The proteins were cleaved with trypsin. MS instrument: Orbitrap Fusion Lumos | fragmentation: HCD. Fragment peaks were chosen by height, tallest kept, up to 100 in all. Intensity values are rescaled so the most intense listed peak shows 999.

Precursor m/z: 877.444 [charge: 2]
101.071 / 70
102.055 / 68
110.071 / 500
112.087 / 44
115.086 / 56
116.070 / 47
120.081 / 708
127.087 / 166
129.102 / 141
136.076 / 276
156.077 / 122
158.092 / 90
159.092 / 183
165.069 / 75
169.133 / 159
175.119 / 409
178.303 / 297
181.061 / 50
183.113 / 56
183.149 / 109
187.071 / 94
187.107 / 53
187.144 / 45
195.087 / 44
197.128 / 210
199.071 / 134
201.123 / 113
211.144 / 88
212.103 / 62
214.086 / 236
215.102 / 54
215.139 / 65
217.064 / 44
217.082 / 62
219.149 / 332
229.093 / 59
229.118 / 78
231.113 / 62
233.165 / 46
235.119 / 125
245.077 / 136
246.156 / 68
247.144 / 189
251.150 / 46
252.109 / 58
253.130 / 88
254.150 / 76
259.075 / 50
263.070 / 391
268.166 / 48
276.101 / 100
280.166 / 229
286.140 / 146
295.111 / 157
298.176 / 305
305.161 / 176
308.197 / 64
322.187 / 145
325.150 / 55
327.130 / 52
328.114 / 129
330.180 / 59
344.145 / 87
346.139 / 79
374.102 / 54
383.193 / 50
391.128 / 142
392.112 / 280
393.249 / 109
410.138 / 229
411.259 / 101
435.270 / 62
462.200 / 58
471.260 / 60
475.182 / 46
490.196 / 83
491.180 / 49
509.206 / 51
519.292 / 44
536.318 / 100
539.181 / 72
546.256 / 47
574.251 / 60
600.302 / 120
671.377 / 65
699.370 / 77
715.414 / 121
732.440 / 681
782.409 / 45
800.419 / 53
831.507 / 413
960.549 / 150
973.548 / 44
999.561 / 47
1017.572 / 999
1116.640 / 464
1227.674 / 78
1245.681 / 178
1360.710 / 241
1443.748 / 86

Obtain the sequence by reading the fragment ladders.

The neutral mass of the precursor (m/z 877.444, 2+) is 1752.873 Da.

y ions read from the C-terminal end; the starting point is water plus a proton (19.018):
y1 175.119: +156.101 = R
y2 322.187: +147.068 = F
y3 435.270: +113.083 = L/I
y4 536.318: +101.048 = T
y6 732.440: +196.122 = a gap that fits P + V (order open)
y7 831.507: +99.067 = V
y8 960.549: +129.042 = E
y9 1017.572: +57.023 = G
y10 1116.640: +99.068 = V
y11 1245.681: +129.041 = E
y12 1360.710: +115.029 = D
Last y -> MH+ (whole peptide): 393.17 = residues not identified by this step

Take a proton (1.007) as the start and read the b series from the N-terminus:
b2 247.144: +246.137 = a gap that fits F + V (order open)
b4 509.206: +262.062 = a gap that fits D + M(+15.99), or M + M (order open)

Between the cleavages of b 247.144 and y 1360.710, by the precursor mass: 147.03 = M(+15.99)

Partial sequence: {246.137}M(ox)DEVGEV{196.122}TLFR. L = Leu or Ile.

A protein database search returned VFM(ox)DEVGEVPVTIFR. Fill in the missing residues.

VF weighs 246.137, for the gap of 246.137.
PV weighs 196.121, for the gap of 196.122.
Total: 1752.876 Da calculated, 1752.873 Da from the precursor.

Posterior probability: 0.99
Fragment assignments: 102.055 Imm-E | 112.087 Imm-R-NH3 | 120.081 Imm-F | 158.092 y1-NH3 | 169.133 internal VP-CO | 175.119 y1 | 183.113 internal VT-H2O | 187.071 internal GE | 187.144 internal TI-CO | 197.128 internal VP | 201.123 internal VT | 215.139 internal TI | 217.082 internal DE-CO | 219.149 a2 | 229.118 internal EV | 245.077 internal DE | 247.144 b2 | 263.070 internal M(ox)D | 280.166 internal PVT-H2O | 286.140 internal EVG | 295.111 internal FM(ox) | 298.176 internal PVT | 305.161 y2-NH3 | 322.187 y2 | 330.180 b3-CH4SO | 344.145 internal DEV | 374.102 internal M(ox)DE-H2O | 383.193 internal GEVP | 392.112 internal M(ox)DE | 410.138 internal FM(ox)D | 411.259 internal PVTI | 435.270 y3 | 491.180 internal M(ox)DEV | 509.206 b4 | 519.292 y4-NH3 | 536.318 y4 | 539.181 internal FM(ox)DE | 574.251 b5-CH4SO | 715.414 y6-NH3 | 732.440 y6 | 831.507 y7 | 960.549 y8 | 999.561 y9-H2O | 1017.572 y9 | 1116.640 y10 | 1227.674 y11-H2O | 1245.681 y11 | 1360.710 y12 | 1443.748 y13-CH4SO